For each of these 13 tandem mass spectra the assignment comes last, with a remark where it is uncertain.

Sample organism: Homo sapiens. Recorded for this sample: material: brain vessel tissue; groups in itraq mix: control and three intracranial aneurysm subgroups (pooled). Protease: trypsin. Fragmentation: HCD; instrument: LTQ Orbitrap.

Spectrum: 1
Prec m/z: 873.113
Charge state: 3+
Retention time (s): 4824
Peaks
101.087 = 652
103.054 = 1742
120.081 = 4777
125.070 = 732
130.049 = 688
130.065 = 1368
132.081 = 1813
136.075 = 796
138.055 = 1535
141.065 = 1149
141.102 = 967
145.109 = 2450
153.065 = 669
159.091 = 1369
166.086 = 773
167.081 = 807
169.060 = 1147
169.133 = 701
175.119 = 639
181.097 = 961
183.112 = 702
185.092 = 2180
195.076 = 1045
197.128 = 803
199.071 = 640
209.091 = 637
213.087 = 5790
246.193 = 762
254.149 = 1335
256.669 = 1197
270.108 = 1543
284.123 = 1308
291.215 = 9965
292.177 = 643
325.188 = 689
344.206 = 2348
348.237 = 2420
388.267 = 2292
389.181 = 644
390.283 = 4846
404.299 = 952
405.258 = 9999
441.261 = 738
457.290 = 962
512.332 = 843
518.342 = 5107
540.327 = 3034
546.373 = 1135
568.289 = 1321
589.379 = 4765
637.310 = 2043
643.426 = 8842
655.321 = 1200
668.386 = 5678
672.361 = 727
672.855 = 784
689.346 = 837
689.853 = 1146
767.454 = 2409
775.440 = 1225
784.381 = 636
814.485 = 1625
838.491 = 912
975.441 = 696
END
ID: (+144.10)-AQPVQVAEGSEPDGFWE(+57.02)ALGGK(+144.10)
Posterior probability: 0.75
Interpreted peaks:
120.081 immonium F
145.109 intact tag
159.091 immonium W
169.133 int(PV-CO)
185.092 int(PD-CO)
197.128 int(PV)
213.087 int(PD)
270.108 int(PDG)
291.215 y1
325.188 int(QPV)
344.206 b2
348.237 y2
405.258 y3
441.261 b3
512.332 a4
518.342 y4
540.327 b4
589.379 y5
668.386 b5
689.346 y11 2+
689.853 y11 2+ M+1
767.454 b6
775.440 y6
838.491 b7

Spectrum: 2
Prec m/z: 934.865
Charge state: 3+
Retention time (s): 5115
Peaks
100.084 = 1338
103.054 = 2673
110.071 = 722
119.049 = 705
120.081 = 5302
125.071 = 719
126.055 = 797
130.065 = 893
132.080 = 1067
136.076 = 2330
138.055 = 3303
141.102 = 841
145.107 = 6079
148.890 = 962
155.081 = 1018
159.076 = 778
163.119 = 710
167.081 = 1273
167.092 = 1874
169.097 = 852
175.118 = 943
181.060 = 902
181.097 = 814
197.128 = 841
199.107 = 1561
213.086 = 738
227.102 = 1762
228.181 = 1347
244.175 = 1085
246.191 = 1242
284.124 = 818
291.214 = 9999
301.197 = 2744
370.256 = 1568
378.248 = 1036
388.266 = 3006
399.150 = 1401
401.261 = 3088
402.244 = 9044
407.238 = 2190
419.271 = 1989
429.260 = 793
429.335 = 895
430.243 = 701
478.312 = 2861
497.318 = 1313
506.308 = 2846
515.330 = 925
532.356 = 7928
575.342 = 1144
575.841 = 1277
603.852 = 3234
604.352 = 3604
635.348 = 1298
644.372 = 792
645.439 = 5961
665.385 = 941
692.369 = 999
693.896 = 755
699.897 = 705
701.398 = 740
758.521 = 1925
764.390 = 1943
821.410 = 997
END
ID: (+144.10)-VYVEE(+57.02)LK(+144.10)PTPEGDLEILLQK(+144.10)
Posterior probability: 0.40
Close rivals: (+144.10)-VYVE(+57.02)ELK(+144.10)PTPEGDLEILLQK(+144.10) [0.15]; (+144.10)-VYVEELK(+144.10)PTPEGDLE(+57.02)ILLQK(+144.10) [0.05]
Too few site-determining ions to place the modification firmly.
Interpreted peaks (first sequence):
136.076 immonium Y
145.107 intact tag
181.097 int(PT-H2O)
199.107 int(PT)
227.102 int(PE)
244.175 b1
284.124 int(PEG)
291.214 y1
370.256 int(K(+144.10)P)
399.150 int(PEGD)
401.261 y2-H2O
402.244 y2-NH3
407.238 b2
419.271 y2
478.312 a3
506.308 b3
515.330 y3-NH3
532.356 y3
603.852 b7 2+
604.352 b7 2+ M+1
635.348 b4
645.439 y4
693.896 b9-H2O 2+
699.897 y11 2+
758.521 y5
821.410 b5

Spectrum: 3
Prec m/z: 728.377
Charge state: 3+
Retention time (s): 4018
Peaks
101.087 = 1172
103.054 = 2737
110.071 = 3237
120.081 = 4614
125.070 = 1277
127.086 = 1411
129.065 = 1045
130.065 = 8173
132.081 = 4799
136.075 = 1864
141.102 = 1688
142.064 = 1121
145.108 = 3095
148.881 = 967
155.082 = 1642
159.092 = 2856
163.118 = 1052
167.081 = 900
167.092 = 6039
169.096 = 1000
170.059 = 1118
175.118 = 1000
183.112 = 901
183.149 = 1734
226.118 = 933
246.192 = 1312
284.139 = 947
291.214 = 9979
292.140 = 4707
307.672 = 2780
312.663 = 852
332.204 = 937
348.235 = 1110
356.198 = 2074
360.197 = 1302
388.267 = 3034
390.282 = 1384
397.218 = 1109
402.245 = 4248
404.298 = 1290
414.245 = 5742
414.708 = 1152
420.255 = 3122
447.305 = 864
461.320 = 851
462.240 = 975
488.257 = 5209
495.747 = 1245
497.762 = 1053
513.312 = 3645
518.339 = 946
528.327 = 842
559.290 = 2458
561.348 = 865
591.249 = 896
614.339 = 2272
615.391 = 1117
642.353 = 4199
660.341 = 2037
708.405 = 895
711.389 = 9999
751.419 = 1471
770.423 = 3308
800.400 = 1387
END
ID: (+144.10)-SGAQATWTELPWPH(+57.02)EK(+144.10)
Posterior probability: 0.75
Interpreted peaks:
110.071 immonium H
145.108 intact tag
159.092 immonium W
291.214 y1
307.672 y3 2+
332.204 a3
356.198 y4 2+
360.197 b3
402.245 y2-H2O
420.255 y2
488.257 b4
497.762 y6 2+
559.290 b5
614.339 y3
660.341 b6
711.389 y4

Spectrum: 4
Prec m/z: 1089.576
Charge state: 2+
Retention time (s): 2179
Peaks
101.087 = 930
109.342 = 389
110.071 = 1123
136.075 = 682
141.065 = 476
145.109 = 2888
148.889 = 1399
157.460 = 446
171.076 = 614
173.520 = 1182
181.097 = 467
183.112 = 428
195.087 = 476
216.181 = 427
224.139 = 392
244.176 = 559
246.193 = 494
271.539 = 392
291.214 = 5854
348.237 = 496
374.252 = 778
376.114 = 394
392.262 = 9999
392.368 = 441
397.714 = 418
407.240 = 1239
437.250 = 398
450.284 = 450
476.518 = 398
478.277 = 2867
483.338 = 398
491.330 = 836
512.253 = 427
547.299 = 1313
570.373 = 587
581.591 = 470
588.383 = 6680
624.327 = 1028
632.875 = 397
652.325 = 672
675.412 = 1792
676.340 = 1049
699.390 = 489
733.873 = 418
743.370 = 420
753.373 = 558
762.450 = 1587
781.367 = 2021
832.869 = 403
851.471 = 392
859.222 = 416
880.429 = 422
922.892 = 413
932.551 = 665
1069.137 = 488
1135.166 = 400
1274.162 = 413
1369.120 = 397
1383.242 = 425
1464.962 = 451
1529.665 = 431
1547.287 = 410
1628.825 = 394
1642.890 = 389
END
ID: (+144.10)-VYAC(+71.04)EVTHQGLSSPVTK(+144.10)
Posterior probability: 0.75
Interpreted peaks:
110.071 immonium H
136.075 immonium Y
145.109 intact tag
216.181 a1
244.176 b1
291.214 y1
374.252 y2-H2O
392.262 y2
407.240 b2
450.284 a3
478.277 b3
491.330 y3
570.373 y4-H2O
588.383 y4
624.327 a4
652.325 b4
675.412 y5
699.390 y12 2+
743.370 b12-H2O 2+
753.373 a5
762.450 y6
781.367 b5
880.429 b6
932.551 y8

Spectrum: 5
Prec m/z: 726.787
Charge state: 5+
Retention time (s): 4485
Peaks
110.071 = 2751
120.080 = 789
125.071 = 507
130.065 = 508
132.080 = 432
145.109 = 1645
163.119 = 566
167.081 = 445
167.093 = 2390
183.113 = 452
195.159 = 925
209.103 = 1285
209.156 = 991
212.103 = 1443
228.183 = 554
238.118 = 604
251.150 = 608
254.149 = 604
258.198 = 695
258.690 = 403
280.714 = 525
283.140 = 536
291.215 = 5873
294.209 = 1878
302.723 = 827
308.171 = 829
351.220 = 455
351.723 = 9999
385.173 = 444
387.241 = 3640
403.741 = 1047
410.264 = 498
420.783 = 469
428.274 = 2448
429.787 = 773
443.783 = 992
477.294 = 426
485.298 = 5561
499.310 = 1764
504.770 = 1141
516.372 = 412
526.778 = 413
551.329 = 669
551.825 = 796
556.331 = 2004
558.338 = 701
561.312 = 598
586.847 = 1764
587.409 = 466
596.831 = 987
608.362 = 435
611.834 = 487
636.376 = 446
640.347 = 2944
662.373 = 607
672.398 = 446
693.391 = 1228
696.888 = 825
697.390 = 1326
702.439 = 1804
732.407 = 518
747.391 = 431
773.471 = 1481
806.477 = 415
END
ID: (+144.10)-K(+144.10)VADALTNAVAHVDDM(+15.99)PNALSALSDLH(+57.02)AHK(+144.10)
Posterior probability: 0.45
Close rivals: (+144.10)-K(+144.10)VADALTNAVAHVDDM(+15.99)PNALSALSDLHAH(+57.02)K(+144.10) [0.15]; (+144.10)-K(+144.10)VADALTNAVAHVDDMP(+15.99)NALSALSDLHAH(+57.02)K(+144.10) [0.10]
Too few site-determining ions to place the modification firmly.
Interpreted peaks (first sequence):
110.071 immonium H
145.109 intact tag
209.103 int(AH)
209.156 b1 2+
212.103 int(PN)
258.690 b2 2+
283.140 int(PNA)
291.215 y1
294.209 b3 2+
308.171 int(LH(+57.02))
351.723 b4 2+
387.241 b5 2+
403.741 y5 2+
410.264 y2-H2O
428.274 y2
443.783 b6 2+
485.298 b7-H2O 2+
499.310 y3
504.770 y7 2+
516.372 b2
551.329 b8 2+
561.312 y8 2+
586.847 b9 2+
587.409 b3
596.831 y9 2+
636.376 b10 2+
640.347 y10 2+
693.391 y4
696.888 y11 2+
697.390 y11 2+ M+1
702.439 b4
732.407 y12 2+
773.471 b5
806.477 y5

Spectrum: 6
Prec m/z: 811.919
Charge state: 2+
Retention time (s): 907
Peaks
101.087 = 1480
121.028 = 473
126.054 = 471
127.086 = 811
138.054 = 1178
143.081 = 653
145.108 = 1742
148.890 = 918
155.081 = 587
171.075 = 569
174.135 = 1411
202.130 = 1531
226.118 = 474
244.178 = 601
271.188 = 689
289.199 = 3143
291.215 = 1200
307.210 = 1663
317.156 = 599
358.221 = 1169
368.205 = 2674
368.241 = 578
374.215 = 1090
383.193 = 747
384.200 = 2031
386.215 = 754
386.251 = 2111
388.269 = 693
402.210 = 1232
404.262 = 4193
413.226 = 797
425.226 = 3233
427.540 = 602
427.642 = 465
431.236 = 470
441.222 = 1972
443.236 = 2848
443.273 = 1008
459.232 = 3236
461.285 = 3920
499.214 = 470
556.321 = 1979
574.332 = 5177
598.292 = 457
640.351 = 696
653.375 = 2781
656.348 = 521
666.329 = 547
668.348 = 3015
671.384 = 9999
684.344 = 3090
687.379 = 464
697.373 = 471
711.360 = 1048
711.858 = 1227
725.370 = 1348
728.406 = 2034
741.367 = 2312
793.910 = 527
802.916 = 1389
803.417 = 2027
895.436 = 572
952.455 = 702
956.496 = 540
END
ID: (+144.10)-GPSGPQGP(+15.99)GGPP(+15.99)GP(+15.99)K(+144.10)
Posterior probability: 0.55
Close rivals: (+144.10)-GP(+15.99)SGPQGPGGPP(+15.99)GP(+15.99)K(+144.10) [0.10]; (+144.10)-GPSGP(+15.99)QGPGGPP(+15.99)GP(+15.99)K(+144.10) [0.05]
Too few site-determining ions to place the modification firmly.
Interpreted peaks (first sequence):
127.086 int(GP-CO)
143.081 int(GP(+15.99)-CO)
145.108 intact tag
155.081 int(GP)
171.075 int(GP(+15.99))
174.135 a1
202.130 b1
226.118 int(PQ)
271.188 a2
291.215 y1
358.221 a3
368.205 b3-H2O
386.215 b3
386.251 y2-H2O
404.262 y2
425.226 b4-H2O
443.236 b4
443.273 y3-H2O
461.285 y3
556.321 y4-H2O
574.332 y4
640.351 a6
668.348 b6
671.384 y5
697.373 a7
711.360 y14 2+
711.858 y14 2+ M+1
725.370 b7
728.406 y6
802.916 p-H2O 2+
803.417 p-H2O 2+ M+1
895.436 b9
952.455 b10

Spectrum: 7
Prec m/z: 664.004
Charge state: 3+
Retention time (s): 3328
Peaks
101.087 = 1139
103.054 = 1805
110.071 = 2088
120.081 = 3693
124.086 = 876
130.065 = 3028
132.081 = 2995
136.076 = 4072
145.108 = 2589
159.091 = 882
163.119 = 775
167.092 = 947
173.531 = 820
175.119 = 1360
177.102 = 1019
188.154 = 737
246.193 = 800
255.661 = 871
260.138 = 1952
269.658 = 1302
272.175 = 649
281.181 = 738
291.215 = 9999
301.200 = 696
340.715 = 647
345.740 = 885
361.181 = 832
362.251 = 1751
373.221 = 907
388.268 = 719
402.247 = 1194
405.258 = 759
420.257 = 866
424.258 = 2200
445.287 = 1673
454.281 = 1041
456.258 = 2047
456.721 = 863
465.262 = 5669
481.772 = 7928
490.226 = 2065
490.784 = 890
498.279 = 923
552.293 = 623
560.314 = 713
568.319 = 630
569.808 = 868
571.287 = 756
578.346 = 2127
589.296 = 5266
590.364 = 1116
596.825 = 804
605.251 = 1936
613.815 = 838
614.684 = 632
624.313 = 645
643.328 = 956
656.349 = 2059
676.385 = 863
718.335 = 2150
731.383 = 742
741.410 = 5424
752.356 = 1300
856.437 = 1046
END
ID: (+144.10)-K(+144.10)TSLEDFYLDEE(+57.02)R
Posterior probability: 0.80
Close rivals: (+144.10)-K(+144.10)TSLEDFYLDE(+57.02)ER [0.05]
Too few site-determining ions to place the modification firmly.
Interpreted peaks (first sequence):
120.081 immonium F
136.076 immonium Y
145.108 intact tag
175.119 y1
361.181 y2
424.258 b5 2+
481.772 b6 2+
490.226 y3
605.251 y4
718.335 y5

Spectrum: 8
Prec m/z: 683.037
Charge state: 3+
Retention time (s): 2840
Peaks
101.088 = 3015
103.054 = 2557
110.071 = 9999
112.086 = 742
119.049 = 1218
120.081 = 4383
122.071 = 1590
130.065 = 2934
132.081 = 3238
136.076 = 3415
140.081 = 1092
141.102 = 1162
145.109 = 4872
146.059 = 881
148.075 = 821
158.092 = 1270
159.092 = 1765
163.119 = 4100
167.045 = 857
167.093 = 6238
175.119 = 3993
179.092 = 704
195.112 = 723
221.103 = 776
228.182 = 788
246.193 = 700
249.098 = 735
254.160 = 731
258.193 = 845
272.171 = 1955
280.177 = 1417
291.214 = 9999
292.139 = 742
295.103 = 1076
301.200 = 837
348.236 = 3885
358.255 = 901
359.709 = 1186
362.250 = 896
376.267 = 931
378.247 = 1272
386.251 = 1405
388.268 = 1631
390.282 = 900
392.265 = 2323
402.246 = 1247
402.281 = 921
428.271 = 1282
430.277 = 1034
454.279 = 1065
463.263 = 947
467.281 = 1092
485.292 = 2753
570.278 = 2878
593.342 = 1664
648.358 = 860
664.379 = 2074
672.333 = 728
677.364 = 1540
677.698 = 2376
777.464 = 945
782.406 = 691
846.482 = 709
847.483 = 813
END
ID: (+144.10)-ATLYALSHAVNNYH(+57.02)K(+144.10)
Posterior probability: 0.70
Interpreted peaks:
110.071 immonium H
136.076 immonium Y
145.109 intact tag
291.214 y1
402.281 a3
430.277 b3
467.281 y2-H2O
485.292 y2
593.342 b4
648.358 y3
664.379 b5
677.364 p-NH3 3+
677.698 p-NH3 3+ M+1
777.464 b6
846.482 b7-H2O

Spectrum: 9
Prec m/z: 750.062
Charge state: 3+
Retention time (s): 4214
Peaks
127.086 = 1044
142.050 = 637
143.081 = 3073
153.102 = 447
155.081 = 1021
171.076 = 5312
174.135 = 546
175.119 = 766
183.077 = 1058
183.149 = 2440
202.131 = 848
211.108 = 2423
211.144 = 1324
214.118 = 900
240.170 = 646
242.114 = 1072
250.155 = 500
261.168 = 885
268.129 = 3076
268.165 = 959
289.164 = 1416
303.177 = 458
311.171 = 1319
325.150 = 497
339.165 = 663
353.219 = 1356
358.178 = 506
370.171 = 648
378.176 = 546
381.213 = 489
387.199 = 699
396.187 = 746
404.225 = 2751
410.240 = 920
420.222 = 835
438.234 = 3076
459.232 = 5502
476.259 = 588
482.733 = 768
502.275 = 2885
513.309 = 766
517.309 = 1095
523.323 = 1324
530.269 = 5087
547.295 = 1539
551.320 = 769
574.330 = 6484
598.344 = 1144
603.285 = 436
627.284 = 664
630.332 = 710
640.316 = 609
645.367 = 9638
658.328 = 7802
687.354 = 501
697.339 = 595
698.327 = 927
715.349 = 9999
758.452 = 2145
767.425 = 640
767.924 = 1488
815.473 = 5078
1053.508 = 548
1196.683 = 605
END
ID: (+144.10)-GSP(+15.99)GAQGPP(+15.99)GAP(+15.99)GPLGIAGITGAR
Posterior probability: 0.65
Interpreted peaks:
127.086 int(GP-CO)
143.081 int(P(+15.99)G-CO)
155.081 int(GP)
171.076 int(P(+15.99)G)
174.135 a1
175.119 y1
183.149 int(PL-CO)
202.131 b1
211.108 int(PP(+15.99))
211.144 int(PL)
242.114 int(P(+15.99)GA)
250.155 y5-H2O 2+
261.168 a2
268.129 int(GPP(+15.99))
268.165 int(GPL)
289.164 b2
303.177 y3
325.150 int(GPP(+15.99)G)
339.165 int(PP(+15.99)GA)
370.171 int(P(+15.99)GAQ)
381.213 int(P(+15.99)GPL)
387.199 y4-NH3
396.187 int(QGPP(+15.99))
404.225 y4
438.234 int(P(+15.99)GPLG)
459.232 b4
502.275 a5
513.309 y11 2+
517.309 y5
530.269 b5
551.320 int(P(+15.99)GPLGI)
574.330 y6
598.344 y13 2+
630.332 a6
640.316 b6-H2O
645.367 y7
658.328 b6
687.354 a7
697.339 b7-H2O
698.327 b7-NH3
715.349 b7
758.452 y8
767.425 y17 2+
815.473 y9
1053.508 b11

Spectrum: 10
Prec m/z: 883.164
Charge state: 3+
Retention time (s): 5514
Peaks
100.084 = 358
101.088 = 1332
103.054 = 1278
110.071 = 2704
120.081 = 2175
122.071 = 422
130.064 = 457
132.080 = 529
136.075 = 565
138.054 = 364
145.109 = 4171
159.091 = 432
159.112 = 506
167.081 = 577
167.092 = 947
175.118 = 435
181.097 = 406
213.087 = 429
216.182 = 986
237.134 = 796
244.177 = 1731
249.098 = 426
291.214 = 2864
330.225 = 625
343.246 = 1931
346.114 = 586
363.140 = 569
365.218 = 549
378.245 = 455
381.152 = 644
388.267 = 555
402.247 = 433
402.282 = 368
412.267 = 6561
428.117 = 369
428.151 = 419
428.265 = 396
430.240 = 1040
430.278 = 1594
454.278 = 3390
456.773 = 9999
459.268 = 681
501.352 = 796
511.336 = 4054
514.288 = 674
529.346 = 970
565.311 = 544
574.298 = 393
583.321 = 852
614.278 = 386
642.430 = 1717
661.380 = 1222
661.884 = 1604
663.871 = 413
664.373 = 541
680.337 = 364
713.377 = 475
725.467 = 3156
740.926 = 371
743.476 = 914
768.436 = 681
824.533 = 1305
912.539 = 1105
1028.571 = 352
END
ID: (+144.10)-VVSVLTVVHQDWLN(+0.98)GK(+144.10)EYK(+144.10)
Posterior probability: 0.90
Interpreted peaks:
110.071 immonium H
136.075 immonium Y
145.109 intact tag
159.091 immonium W
216.182 a1
237.134 int(VH)
244.177 b1
291.214 y1
330.225 int(GK(+144.10))
343.246 b2
381.152 int(HQD)
402.247 int(K(+144.10)E)
402.282 a3
412.267 b3-H2O
428.265 y4 2+
430.278 b3
454.278 y2
456.773 y5 2+
459.268 int(GK(+144.10)E)
501.352 a4
511.336 b4-H2O
514.288 y6 2+
529.346 b4
565.311 y3-H2O
574.298 int(N(+0.98)GK(+144.10)E)
583.321 y3
642.430 b5
661.380 b11 2+
661.884 b11 2+ M+1
663.871 y8 2+
664.373 y8 2+ M+1
725.467 b6-H2O
743.476 b6
824.533 b7-H2O
912.539 y5

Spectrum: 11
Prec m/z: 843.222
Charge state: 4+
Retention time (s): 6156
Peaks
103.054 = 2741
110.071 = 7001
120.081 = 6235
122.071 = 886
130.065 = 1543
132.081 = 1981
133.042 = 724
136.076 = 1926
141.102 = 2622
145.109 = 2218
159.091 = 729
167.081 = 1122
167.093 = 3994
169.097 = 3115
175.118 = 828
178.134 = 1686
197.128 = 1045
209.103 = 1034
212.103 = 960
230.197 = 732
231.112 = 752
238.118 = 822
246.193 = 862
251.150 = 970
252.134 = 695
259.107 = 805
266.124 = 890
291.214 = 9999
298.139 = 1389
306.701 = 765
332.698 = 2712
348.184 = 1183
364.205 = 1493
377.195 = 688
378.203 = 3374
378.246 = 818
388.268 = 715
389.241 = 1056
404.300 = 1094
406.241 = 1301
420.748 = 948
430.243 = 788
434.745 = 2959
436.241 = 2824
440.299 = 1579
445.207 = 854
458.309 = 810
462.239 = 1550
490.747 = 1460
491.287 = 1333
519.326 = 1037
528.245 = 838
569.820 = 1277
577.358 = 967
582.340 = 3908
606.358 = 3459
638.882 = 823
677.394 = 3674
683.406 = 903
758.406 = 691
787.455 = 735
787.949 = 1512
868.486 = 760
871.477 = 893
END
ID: (+144.10)-LLSHC(+57.02)LLVTLAAHLPAEFTPAVH(+57.02)ASLDK(+144.10)
Posterior probability: 0.90
Interpreted peaks:
110.071 immonium H
120.081 immonium F
133.042 immonium C(cam)
141.102 int(PA-CO)
145.109 intact tag
169.097 int(PA)
209.103 int(AH)
230.197 a1
251.150 int(HL)
266.124 int(H(+57.02)A)
291.214 y1
298.139 int(PAE)
378.203 b5 2+
406.241 y2
434.745 b6 2+
436.241 y6 2+
440.299 b3-H2O
445.207 int(PAEF)
458.309 b3
491.287 b7 2+
519.326 y3
569.820 y9 2+
577.358 b4-H2O
582.340 b9-H2O 2+
606.358 y4
638.882 b10-H2O 2+
677.394 y5
683.406 b11 2+
758.406 y12 2+
787.455 b13 2+
868.486 b6
871.477 y6

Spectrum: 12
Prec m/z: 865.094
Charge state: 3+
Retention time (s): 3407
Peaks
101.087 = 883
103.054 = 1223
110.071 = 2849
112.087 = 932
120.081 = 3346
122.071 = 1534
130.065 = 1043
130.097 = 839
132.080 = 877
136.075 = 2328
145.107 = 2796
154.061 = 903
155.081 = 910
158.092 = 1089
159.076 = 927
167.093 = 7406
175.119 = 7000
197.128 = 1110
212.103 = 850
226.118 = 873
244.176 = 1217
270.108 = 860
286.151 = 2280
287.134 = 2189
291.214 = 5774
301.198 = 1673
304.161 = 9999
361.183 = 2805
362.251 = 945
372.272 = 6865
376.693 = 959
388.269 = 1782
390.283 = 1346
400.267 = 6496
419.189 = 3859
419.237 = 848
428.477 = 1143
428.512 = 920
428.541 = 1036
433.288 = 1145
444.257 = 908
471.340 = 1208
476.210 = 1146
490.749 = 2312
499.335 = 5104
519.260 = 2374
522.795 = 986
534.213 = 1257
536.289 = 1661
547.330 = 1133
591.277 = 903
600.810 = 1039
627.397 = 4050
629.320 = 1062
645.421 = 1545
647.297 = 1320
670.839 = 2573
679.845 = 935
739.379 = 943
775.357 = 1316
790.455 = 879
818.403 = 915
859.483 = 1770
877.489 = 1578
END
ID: (+144.10)-VGVVQYSH(+57.02)EGTFEAIQLDDER
Posterior probability: 0.75
Interpreted peaks:
110.071 immonium H
112.087 immonium R-NH3
120.081 immonium F
136.075 immonium Y
145.107 intact tag
158.092 y1-NH3
159.076 int(GT)
175.119 y1
244.176 b1
286.151 y2-H2O
287.134 y2-NH3
301.198 b2
304.161 y2
372.272 a3
400.267 b3
419.189 y3
471.340 a4
499.335 b4
534.213 y4
536.289 b8 2+
600.810 b9 2+
627.397 b5
629.320 b10 2+
647.297 y5
670.839 b11-H2O 2+
679.845 b11 2+
775.357 y6
790.455 b6
859.483 b7-H2O
877.489 b7

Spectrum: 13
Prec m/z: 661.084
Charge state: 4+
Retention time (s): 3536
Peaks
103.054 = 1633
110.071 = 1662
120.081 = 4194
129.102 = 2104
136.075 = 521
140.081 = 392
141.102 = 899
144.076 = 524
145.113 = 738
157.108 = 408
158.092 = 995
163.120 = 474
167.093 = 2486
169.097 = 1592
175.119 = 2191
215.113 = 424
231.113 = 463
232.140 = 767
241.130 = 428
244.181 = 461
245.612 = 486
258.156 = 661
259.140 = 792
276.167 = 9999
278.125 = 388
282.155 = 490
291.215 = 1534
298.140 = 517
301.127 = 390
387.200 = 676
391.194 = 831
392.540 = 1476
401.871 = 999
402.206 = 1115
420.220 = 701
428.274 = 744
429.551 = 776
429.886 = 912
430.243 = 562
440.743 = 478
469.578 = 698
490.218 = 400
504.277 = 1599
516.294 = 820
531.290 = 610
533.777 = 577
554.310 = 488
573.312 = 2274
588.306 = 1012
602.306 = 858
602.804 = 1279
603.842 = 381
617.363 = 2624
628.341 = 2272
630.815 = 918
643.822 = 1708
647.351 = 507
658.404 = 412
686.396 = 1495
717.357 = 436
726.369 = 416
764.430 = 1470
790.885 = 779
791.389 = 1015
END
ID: (+144.10)-VSGQGLH(+57.02)EGHTFEPAEFIIDTR
Posterior probability: 0.65
Interpreted peaks:
110.071 immonium H
120.081 immonium F
141.102 int(PA-CO)
157.108 y1-H2O
158.092 y1-NH3
169.097 int(PA)
175.119 y1
244.181 b1
258.156 y2-H2O
259.140 y2-NH3
276.167 y2
298.140 int(EPA)
391.194 y3
401.871 b10 3+
402.206 b10 3+ M+1
440.743 b7 2+
504.277 y4
516.294 b4
531.290 y9 2+
533.777 b9 2+
573.312 b5
602.306 b10 2+
617.363 y5
643.822 b11-H2O 2+
658.404 a6
686.396 b6
717.357 b12-H2O 2+
726.369 b12 2+
764.430 y6
790.885 b13 2+
791.389 b13 2+ M+1